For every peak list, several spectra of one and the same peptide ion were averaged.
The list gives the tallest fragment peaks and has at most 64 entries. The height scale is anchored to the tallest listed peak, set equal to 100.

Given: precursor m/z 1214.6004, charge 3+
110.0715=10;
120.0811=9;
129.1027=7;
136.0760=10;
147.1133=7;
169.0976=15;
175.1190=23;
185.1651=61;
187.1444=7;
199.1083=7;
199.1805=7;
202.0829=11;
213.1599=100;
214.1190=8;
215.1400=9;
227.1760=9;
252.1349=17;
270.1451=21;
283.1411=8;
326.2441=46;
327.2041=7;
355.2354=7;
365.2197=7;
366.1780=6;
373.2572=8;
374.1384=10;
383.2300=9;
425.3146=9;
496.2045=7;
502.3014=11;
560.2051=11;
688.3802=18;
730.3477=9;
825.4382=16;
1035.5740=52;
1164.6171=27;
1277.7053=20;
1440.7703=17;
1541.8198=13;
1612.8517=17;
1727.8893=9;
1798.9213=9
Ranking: {"VILVNSN[+0.9840]PATIM[+15.9949]TDPEMADATYIEPIHWEVVR": 0.40, "VILVN[+0.9840]SNPATIM[+15.9949]TDPEMADATYIEPIHWEVVR": 0.35, "VILVN[+0.9840]SNPATIMTDPEM[+15.9949]ADATYIEPIHWEVVR": 0.25}
The fragments leave the site open.
Protein: Carbamoyl phosphate synthase large chain (carB, P00968)
Ion assignments under the best match:
- 110.0715: immonium H
- 136.0760: immonium Y
- 169.0976: PA internal
- 175.1190: y1
- 185.1651: a2
- 187.1444: TI-CO internal
- 199.1805: IL-CO internal
- 202.0829: NS internal
- 213.1599: b2
- 214.1190: VN internal
- 215.1400: TI internal
- 227.1760: IL internal
- 252.1349: PAT-H2O internal
- 270.1451: PAT internal
- 326.2441: b3
- 327.2041: LVN internal
- 373.2572: y3
- 383.2300: PATI internal
- 425.3146: b4
- 502.3014: y4
- 688.3802: y5
- 825.4382: y6
- 1035.5740: y8
- 1164.6171: y9
- 1277.7053: y10
- 1440.7703: y11
- 1541.8198: y12
- 1612.8517: y13
- 1727.8893: y14
- 1798.9213: y15

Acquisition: The specimen is from Escherichia coli. Fragmentation by HCD.